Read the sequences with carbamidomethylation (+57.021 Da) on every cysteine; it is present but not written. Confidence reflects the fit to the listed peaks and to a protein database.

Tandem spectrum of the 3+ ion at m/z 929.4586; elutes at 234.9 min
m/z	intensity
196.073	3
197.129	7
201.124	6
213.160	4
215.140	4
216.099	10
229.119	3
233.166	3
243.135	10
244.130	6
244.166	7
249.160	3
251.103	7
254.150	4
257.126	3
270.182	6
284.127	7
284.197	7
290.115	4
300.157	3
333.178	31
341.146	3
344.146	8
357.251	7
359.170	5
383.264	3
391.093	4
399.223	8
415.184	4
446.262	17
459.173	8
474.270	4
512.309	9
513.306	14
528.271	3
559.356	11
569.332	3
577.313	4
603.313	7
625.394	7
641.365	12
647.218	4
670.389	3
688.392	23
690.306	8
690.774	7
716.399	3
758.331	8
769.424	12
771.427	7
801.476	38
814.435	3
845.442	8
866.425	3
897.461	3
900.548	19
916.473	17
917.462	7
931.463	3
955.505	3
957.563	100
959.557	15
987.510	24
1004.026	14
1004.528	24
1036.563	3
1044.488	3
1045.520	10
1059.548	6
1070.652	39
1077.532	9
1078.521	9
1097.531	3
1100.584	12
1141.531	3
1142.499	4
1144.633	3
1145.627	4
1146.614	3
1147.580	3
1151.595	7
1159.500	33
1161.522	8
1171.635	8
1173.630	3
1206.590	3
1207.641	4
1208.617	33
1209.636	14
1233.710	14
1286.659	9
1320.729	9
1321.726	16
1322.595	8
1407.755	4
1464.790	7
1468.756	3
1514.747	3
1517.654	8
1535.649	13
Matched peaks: y3 +GEK = 333.178 | y4 +I = 446.262 | y6 +EL = 688.392 | y7 +I = 801.476 | y8 +V = 900.548 | y9 +G = 957.563 | y10 +L = 1070.652 | y11 +Y = 1233.710 | y12 +S = 1320.729 | y14 +GS = 1464.790 | y15++ +Y = 814.435 | b2 +LT = 215.140 | b5 +GLQ = 513.306 | b6 +Q = 641.365 | b7 +Q = 769.424 | b9 +CD = 1044.488 | b10 +D = 1159.500 | y6-H2O = 670.389 | b2-H2O = 197.129 | b3-H2O = 254.150 | b14-H2O = 1535.649 | a3 = 244.166 | int(VI) = 213.160 | int(IE) = 243.135 | int(SY) = 251.103 | int(QQ) = 257.126 | int(LGV) = 270.182 | int(LIG) = 284.197 | int(IGE) = 300.157 | int(LGVI) = 383.264 | int(CDD) = 391.093 | int(GVIE) = 399.223
Peptide: LTGLQQQCDDYGSSYLGVIELIGEK
Posterior probability: 99%
Next best: none
PTMs: only the fixed ones
Molecular formula: C121H192N30O43S
Calculated mass: 2785.3480 Da
Precursor error: +2.1 ppm
Bonds covered: 16 of 24
From protein: EMILIN-2 (EMILIN2, Q9BXX0)
Residues: 348-372
Residues the ladder does not order: L1-T2, G3-Q5, C8-D9, G12-S13, E20-L21, G23-K25

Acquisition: The origin of the sample is Homo sapiens. The sample: material: high-grade serous ovarian tumour tissue; clinical group: high-grade serous ovarian cancer. Enzymatic digestion was performed using trypsin. Note that fragmentation was by HCD.